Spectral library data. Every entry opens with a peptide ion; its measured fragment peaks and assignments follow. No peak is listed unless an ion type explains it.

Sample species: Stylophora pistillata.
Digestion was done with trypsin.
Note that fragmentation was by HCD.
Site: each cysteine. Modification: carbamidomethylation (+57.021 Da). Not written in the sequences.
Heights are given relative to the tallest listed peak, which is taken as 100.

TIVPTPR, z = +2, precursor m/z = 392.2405
175.119: 3 y1; 187.144: 100 a2; 197.129: 1 b2-H2O; 215.139: 58 b2; 235.640: 19 y4 2+
255.146: 9 y2-NH3; 272.173: 5 y2; 285.173: 4 y5 2+; 314.207: 3 b3; 373.218: 3 y3
452.261: 15 y4-H2O; 470.272: 77 y4; 552.318: 1 y5-NH3; 569.341: 57 y5
Estimated probability: 99%

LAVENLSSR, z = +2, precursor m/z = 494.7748
143.118: 10 internal AV-CO; 157.133: 50 a2; 171.113: 9 internal AV; 173.128: 9 internal LS-CO; 175.118: 13 y1
185.128: 72 b2; 201.122: 19 internal LS; 216.097: 3 internal EN-CO; 229.117: 15 internal VE; 244.093: 3 internal EN
262.151: 8 y2; 284.195: 9 b3; 300.154: 9 internal AVE; 349.184: 24 y3; 429.222: 3 y8-H2O 2+
438.230: 8 y8 2+; 462.265: 18 y4; 510.260: 3 b5-NH3; 576.309: 59 y5; 687.339: 11 y6-H2O
688.327: 3 y6-NH3; 705.351: 98 y6; 804.418: 100 y7; 875.458: 48 y8
Estimated probability: 99%